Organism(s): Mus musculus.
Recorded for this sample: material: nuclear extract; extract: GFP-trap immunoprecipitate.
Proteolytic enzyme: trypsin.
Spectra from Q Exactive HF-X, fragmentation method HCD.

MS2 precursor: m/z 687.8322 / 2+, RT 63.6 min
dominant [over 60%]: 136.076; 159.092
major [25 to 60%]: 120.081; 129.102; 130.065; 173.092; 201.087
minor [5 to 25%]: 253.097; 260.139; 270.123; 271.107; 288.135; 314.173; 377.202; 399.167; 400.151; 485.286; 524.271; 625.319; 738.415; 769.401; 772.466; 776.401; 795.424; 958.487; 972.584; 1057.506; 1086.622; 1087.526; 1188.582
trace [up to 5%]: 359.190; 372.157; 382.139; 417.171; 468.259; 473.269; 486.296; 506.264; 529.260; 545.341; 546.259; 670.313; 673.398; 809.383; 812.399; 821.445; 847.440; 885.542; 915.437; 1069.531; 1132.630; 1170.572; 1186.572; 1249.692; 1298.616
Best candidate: WTEYGLTFTEK
Confidence: 99%
Runners-up: none
Mods: none | Chemical formula: C65H91N13O20 | Theoretical neutral mass: 1373.6503 Da | Explained intensity: 62% | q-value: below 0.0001 | From protein: Non-selective voltage-gated ion channel VDAC1 (Vdac1, Q60932) | Position in protein: 77-87 | Organism: Mus musculus | Stretches of unproven order: G5-L6, T9-K11
Assigned peaks:
- 120.081: imm. F
- 129.102: y_1-H2O
- 136.076: imm. Y
- 159.092: imm. W
- 260.139: a_2
- 270.123: b_2-H2O
- 288.135: b_2
- 359.190: y_3-H2O
- 377.202: y_3
- 399.167: b_3-H2O
- 417.171: b_3
- 506.264: y_4-H2O
- 524.271: y_4
- 625.319: y_5
- 795.424: y_7
- 958.487: y_8
- 1069.531: y_9-H2O
- 1087.526: y_9
- 1170.572: y_10-H2O
- 1188.582: y_10